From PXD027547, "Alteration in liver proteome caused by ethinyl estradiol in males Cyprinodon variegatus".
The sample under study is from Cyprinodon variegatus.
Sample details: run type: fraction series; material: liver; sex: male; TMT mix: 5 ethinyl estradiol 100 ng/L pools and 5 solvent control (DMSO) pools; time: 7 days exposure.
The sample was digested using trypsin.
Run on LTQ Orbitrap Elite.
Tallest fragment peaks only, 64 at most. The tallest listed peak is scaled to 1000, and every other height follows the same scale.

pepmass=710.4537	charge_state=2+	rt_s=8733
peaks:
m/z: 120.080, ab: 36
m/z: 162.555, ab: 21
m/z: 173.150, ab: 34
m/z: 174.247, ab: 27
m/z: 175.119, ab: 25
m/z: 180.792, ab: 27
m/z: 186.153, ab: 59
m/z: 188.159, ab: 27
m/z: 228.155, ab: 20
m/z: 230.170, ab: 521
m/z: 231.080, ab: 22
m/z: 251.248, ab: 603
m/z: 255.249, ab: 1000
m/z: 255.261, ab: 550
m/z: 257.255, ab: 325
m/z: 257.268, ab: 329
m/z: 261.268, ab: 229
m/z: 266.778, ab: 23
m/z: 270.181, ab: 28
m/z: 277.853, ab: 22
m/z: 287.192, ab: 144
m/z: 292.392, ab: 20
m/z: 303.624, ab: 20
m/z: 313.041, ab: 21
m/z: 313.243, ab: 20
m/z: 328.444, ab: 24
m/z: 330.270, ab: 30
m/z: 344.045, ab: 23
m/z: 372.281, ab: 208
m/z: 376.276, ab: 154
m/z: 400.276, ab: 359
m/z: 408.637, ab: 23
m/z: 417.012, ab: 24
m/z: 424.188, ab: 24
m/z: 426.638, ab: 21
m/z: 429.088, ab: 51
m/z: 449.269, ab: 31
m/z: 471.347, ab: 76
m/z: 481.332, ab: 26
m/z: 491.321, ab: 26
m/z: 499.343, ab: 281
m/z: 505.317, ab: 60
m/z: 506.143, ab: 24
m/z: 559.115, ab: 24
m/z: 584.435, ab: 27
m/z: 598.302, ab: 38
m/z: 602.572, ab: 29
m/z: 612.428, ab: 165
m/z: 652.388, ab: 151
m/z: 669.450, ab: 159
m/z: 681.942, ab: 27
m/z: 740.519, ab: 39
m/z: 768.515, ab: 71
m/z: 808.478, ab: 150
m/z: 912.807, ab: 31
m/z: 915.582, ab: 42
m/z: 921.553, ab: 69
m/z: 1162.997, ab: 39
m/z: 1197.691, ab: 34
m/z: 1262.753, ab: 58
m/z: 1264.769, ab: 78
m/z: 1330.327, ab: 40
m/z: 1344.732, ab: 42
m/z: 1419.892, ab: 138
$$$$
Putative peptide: [TMT6plex]-GLVLGVFEK[TMT6plex], confident
Mods: a TMT 6/10/11-plex tag on the N-terminus and a TMT 6/10/11-plex tag on K9; Precursor error: +1.8 ppm; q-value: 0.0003; Protein: Cytosol aminopeptidase (A0A3Q2CQQ2); Location: 32-40; Taxon: Cyprinodon variegatus; Observed mass: 1418.893 Da; Residues the ladder does not order: none
What each peak is: 376.28: y1 | 505.32: y2 | 652.39: y3 | 808.48: y5 | 921.55: y6 | 287.19: b1 | 400.28: b2 | 499.34: b3 | 612.43: b4 | 669.45: b5 | 768.52: b6 | 915.58: b7 | 481.33: b3-H2O | 372.28: a2 | 471.35: a3 | 584.44: a4 | 740.52: a6 | 1419.89: p | 270.18: int. VLG | 120.08: imm(F) | 230.17: cleaved tag